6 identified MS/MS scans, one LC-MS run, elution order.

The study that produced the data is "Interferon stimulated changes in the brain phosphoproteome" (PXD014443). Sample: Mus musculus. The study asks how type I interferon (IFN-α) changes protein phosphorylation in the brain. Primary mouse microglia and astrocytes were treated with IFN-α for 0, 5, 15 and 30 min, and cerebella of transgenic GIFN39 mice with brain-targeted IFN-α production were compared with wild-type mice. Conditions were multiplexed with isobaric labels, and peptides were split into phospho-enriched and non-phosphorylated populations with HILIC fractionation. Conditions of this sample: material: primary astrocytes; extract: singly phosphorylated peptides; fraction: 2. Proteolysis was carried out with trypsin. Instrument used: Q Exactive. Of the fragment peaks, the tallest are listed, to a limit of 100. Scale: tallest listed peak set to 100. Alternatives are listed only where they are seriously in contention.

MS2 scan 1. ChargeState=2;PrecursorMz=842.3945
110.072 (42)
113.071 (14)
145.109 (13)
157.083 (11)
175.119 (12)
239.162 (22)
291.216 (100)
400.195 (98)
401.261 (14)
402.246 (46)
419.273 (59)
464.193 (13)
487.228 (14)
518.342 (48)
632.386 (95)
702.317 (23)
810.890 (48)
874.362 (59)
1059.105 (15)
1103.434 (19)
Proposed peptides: {"[+144.1021]-M[+15.9949]GDSSQGDNNVQK[+144.1021]": 0.90}
PTMs: an iTRAQ 4-plex tag on the N-terminus, oxidation on M1 and an iTRAQ 4-plex tag on K13; Calculated monoisotopic mass: 1682.7773 Da; Backbone bonds with an ion: 5 of 12; Measured neutral mass: 1682.774 Da
Identified fragments:
145.109 → tag ion
291.216 → y1
400.195 → b3-CH4SO
401.261 → y2-H2O
402.246 → y2-NH3
419.273 → y2
464.193 → b3
487.228 → b4-CH4SO
518.342 → y3
632.386 → y4
702.317 → b6-CH4SO
874.362 → b8-CH4SO

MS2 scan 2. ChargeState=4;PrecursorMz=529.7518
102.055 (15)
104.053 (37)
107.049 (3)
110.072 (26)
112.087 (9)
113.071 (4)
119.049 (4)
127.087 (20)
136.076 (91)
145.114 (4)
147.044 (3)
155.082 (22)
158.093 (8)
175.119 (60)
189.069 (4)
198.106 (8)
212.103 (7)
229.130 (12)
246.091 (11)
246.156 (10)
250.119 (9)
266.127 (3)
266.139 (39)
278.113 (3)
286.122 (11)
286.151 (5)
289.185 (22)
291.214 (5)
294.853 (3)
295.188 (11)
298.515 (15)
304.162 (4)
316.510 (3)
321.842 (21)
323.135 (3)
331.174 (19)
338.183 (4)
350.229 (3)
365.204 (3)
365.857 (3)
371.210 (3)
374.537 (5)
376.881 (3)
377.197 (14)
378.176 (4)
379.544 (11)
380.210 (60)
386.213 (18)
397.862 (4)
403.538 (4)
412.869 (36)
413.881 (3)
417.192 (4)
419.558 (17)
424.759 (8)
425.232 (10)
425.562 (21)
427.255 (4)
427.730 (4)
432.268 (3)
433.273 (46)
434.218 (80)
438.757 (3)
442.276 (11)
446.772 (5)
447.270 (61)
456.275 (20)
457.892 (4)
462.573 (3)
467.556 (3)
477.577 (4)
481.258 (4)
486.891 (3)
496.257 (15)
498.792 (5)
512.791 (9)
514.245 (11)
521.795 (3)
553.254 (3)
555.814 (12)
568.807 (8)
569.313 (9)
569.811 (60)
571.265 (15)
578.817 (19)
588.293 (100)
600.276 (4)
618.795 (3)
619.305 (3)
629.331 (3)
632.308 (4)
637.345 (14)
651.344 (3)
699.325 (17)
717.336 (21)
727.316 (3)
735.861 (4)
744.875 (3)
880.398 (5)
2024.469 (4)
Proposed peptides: {"[+144.1021]-RGS[+79.9663]K[+144.1021]GHMNYEGPGMAR": 0.99}
PTMs: an iTRAQ 4-plex tag on the N-terminus, phosphorylation on S3 and an iTRAQ 4-plex tag on K4; Calculated monoisotopic mass: 2114.9747 Da; Backbone bonds with an ion: 10 of 15; Measured neutral mass: 2114.978 Da
Identified fragments:
102.055 → immonium E
104.053 → immonium M
110.072 → immonium H
112.087 → immonium R-NH3
127.087 → int. GP-CO
136.076 → immonium Y
155.082 → int. GP
158.093 → y1-NH3
175.119 → y1
189.069 → int. GM
212.103 → int. GPG
229.130 → y2-NH3
246.091 → int. MN
246.156 → y2
250.119 → int. NY-CO
266.139 → y5++
278.113 → int. NY
286.122 → int. PGM
331.174 → b6+++
350.229 → b4-H3PO4++
377.197 → y3
412.869 → b8+++
417.192 → y4-NH3
427.255 → b3-H3PO4
427.730 → b5++
434.218 → y4
447.270 → b6-H3PO4++
496.257 → b6++
512.791 → b7-H3PO4++
514.245 → y5-NH3
569.811 → b8-H3PO4++
571.265 → y6-NH3
588.293 → y6
618.795 → b8++
651.344 → b9-H3PO4++
699.325 → y7-H2O
717.336 → y7
880.398 → y8

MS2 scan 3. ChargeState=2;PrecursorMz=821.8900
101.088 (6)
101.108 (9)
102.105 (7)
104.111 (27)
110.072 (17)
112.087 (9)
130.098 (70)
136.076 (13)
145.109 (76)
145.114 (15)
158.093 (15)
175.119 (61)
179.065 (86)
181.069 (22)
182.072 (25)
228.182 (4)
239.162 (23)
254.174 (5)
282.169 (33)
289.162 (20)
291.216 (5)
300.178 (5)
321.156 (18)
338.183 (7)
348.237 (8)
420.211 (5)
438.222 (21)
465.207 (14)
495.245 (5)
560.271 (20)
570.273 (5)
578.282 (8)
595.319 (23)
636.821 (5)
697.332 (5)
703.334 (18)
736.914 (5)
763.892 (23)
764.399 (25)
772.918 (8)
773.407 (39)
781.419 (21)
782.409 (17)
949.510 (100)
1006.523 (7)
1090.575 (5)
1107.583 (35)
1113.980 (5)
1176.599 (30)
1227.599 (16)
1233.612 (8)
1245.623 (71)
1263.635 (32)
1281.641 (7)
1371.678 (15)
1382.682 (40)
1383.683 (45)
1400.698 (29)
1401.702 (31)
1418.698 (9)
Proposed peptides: {"[+144.1021]-HSS[+79.9663]GTPASVGSLYR": 0.90}
PTMs: an iTRAQ 4-plex tag on the N-terminus and phosphorylation on S3; Calculated monoisotopic mass: 1641.7634 Da; Backbone bonds with an ion: 7 of 13; Measured neutral mass: 1641.765 Da
Identified fragments:
110.072 → immonium H
112.087 → immonium R-NH3
136.076 → immonium Y
145.109 → tag ion
158.093 → y1-NH3
175.119 → y1
254.174 → a1
282.169 → b1
321.156 → y2-NH3
338.183 → y2
438.222 → b3-H3PO4
495.245 → b4-H3PO4
595.319 → y5
764.399 → y7-NH3
781.419 → y7
949.510 → y9
1107.583 → y11
1176.599 → y12-H3PO4
1263.635 → y13-H3PO4

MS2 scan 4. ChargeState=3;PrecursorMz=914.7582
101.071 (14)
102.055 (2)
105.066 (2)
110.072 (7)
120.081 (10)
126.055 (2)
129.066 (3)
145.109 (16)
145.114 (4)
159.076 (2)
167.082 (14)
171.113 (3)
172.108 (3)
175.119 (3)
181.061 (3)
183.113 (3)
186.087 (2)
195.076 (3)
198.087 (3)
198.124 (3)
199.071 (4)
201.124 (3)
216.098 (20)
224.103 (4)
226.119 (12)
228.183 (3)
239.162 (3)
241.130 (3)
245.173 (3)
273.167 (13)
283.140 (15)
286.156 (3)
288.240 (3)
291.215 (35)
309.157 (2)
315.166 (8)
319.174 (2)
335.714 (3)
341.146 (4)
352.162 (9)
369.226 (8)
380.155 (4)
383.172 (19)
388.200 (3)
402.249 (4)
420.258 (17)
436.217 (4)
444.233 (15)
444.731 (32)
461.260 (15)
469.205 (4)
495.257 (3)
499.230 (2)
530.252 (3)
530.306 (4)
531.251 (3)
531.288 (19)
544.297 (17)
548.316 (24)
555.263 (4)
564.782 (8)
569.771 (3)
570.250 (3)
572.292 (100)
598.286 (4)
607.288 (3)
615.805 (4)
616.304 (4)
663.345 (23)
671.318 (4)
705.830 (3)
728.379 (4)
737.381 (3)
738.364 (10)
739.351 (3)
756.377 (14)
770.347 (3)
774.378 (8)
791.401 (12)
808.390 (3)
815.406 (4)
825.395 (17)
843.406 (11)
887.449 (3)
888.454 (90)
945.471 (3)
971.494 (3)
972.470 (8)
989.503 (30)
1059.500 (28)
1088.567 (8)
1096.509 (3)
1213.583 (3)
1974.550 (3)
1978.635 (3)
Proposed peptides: {"[+144.1021]-QGGGQPSSFS[+79.9663]PGQSQVTPQDQEK[+144.1021]": 0.98}
PTMs: an iTRAQ 4-plex tag on the N-terminus, phosphorylation on S10 and an iTRAQ 4-plex tag on K23; Calculated monoisotopic mass: 2741.2538 Da; Backbone bonds with an ion: 13 of 22; Measured neutral mass: 2741.253 Da
Identified fragments:
101.071 → immonium Q
102.055 → immonium E
120.081 → immonium F
145.109 → tag ion
183.113 → int. VT-H2O
186.087 → int. GQ
198.087 → int. QS-H2O
198.124 → int. QP-CO
201.124 → int. VT
216.098 → int. QS
226.119 → int. QP
245.173 → a1
273.167 → b1
283.140 → int. GQP
291.215 → y1
315.166 → int. SQV
341.146 → int. PQD
402.249 → y2-H2O
420.258 → y2
436.217 → y6-NH3++
444.233 → b4
444.731 → y6++
469.205 → int. PQDQ
495.257 → y7++
530.306 → y3-H2O
531.288 → y3-NH3
544.297 → a5
548.316 → y3
555.263 → b5-NH3
572.292 → b5
663.345 → y4
728.379 → a7
738.364 → b7-H2O
739.351 → b7-NH3
756.377 → b7
774.378 → y5-NH3
791.401 → y5
825.395 → b8-H2O
843.406 → b8
888.454 → y6
971.494 → y7-H2O
972.470 → b9-H2O
989.503 → y7
1059.500 → b10-H3PO4
1088.567 → y8
1213.583 → b12-H3PO4

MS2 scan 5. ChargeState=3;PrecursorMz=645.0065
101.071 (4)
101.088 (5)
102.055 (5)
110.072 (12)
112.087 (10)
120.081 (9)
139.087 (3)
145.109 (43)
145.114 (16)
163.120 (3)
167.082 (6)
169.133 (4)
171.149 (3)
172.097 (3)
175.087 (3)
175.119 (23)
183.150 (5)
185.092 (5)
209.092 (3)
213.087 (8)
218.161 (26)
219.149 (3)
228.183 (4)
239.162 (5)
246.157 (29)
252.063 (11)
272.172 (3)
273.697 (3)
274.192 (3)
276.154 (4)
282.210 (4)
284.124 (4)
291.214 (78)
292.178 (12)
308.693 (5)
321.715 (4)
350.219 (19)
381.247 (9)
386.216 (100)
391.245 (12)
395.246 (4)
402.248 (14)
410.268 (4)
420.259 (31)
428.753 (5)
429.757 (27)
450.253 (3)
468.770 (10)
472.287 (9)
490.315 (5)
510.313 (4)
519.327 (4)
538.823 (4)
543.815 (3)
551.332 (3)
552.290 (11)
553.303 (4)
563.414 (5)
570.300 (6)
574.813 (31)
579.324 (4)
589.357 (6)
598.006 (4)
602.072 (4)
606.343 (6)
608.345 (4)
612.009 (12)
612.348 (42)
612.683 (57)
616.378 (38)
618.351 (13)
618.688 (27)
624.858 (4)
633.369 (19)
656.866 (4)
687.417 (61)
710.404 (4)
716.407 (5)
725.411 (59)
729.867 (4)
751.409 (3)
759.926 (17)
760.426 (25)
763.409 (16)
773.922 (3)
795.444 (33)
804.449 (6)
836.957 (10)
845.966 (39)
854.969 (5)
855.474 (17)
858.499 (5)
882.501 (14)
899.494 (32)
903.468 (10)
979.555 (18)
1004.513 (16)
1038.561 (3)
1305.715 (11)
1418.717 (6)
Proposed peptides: {"[+144.1021]-TAS[+79.9663]PSPLRPDAPVEK[+144.1021]": 0.90, "[+144.1021]-TASPS[+79.9663]PLRPDAPVEK[+144.1021]": 0.05}
PTMs: an iTRAQ 4-plex tag on the N-terminus, phosphorylation on S3 and an iTRAQ 4-plex tag on K15; Calculated monoisotopic mass: 1931.9961 Da; Backbone bonds with an ion: 9 of 14; Measured neutral mass: 1931.998 Da
Identified fragments for the leading candidate:
102.055 → immonium E
112.087 → immonium R-NH3
145.109 → tag ion
167.082 → int. PS-H2O
185.092 → int. PS
213.087 → int. PD
218.161 → a1
246.157 → b1
274.192 → y1-NH3
284.124 → int. PDA
291.214 → y1
308.693 → y4++
386.216 → b3-H3PO4
402.248 → y2-H2O
420.259 → y2
450.253 → y7++
468.770 → b8-H3PO4++
519.327 → y3
551.332 → int. PSPLR
570.300 → b5-H3PO4
574.813 → b10-H3PO4++
579.324 → int. PLRPD
612.348 → precursor-H3PO4+++
612.683 → precursor-H3PO4+++ isotope
616.378 → y4
624.858 → y10-NH3++
633.369 → y10++
687.417 → y5
716.407 → y12-H2O++
725.411 → y12++
759.926 → y13-H3PO4++
760.426 → y13-H3PO4++ isotope
795.444 → y14-H3PO4++
899.494 → y7
1038.561 → y8-NH3

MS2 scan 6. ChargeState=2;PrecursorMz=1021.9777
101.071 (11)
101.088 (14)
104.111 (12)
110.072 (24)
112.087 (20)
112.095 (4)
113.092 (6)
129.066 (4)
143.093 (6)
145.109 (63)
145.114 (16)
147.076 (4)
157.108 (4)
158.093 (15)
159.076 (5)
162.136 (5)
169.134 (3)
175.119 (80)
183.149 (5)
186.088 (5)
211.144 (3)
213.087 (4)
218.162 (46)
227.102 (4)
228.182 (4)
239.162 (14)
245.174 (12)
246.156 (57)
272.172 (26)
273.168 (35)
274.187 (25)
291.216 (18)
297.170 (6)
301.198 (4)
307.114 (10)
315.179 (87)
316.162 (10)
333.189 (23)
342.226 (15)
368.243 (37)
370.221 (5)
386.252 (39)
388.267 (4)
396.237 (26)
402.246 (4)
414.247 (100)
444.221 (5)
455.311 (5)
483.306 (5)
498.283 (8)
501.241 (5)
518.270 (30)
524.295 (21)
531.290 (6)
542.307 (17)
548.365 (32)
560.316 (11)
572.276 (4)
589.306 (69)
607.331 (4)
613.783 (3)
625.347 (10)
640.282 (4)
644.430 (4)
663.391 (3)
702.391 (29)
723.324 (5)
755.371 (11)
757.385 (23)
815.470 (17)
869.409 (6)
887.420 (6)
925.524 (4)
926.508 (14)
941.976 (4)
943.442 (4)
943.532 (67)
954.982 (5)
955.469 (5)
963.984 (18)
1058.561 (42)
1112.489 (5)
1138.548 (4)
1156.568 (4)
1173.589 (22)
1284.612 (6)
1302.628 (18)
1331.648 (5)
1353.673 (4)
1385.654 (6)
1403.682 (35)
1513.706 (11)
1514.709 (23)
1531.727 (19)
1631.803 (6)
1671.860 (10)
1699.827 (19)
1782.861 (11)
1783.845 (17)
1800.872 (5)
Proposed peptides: {"[+144.1021]-TS[+79.9663]VQTEDDQLIAGQSAR": 0.90, "[+144.1021]-T[+79.9663]SVQTEDDQLIAGQSAR": 0.10}
PTMs: an iTRAQ 4-plex tag on the N-terminus and phosphorylation on S2; Calculated monoisotopic mass: 2041.9439 Da; Backbone bonds with an ion: 13 of 16; Measured neutral mass: 2041.941 Da
Identified fragments for the leading candidate:
101.071 → immonium Q
112.087 → immonium R-NH3
129.066 → int. AG
145.109 → tag ion
157.108 → y1-H2O
158.093 → y1-NH3
159.076 → int. SA
175.119 → y1
186.088 → int. GQ
218.162 → a1
246.156 → b1
315.179 → b2-H3PO4
316.162 → y3-NH3
333.189 → y3
414.247 → b3-H3PO4
444.221 → y4-NH3
501.241 → y5-NH3
518.270 → y5
542.307 → b4-H3PO4
572.276 → y6-NH3
589.306 → y6
640.282 → b4
702.391 → y7
723.324 → b5-H2O
815.470 → y8
887.420 → b7-H3PO4
925.524 → y9-H2O
926.508 → y9-NH3
943.532 → y9
1058.561 → y10
1156.568 → y11-NH3
1173.589 → y11
1284.612 → y12-H2O
1302.628 → y12
1403.682 → y13
1514.709 → y14-NH3
1531.727 → y14
1699.827 → b15-H3PO4